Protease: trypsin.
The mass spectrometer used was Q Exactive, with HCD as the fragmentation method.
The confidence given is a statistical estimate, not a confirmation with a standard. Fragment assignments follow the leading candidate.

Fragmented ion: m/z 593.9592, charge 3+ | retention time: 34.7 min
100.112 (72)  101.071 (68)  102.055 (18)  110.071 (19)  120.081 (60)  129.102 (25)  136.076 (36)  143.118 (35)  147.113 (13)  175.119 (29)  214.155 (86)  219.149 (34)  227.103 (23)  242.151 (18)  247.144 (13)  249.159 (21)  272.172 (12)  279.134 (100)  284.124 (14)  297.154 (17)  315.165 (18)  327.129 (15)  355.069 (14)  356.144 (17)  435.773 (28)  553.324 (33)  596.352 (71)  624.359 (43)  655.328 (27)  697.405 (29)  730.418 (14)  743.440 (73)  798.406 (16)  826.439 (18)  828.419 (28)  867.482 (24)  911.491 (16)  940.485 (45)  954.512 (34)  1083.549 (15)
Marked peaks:
ion	m/z
y1	175.119
y5	553.324
y6	624.359
y9	867.482
y10	954.512
y11	1083.549
y13²⁺	655.328
b2	242.151
a1	101.071
a2	214.155
GSVA internal	315.165
GGDP internal	327.129
PEE internal	356.144
E immonium	102.055
H immonium	110.071
First choice: [Carbamidomethyl]-ALGGDPEESGSVAGALHR [0.30]
Observed mass: 1778.856 Da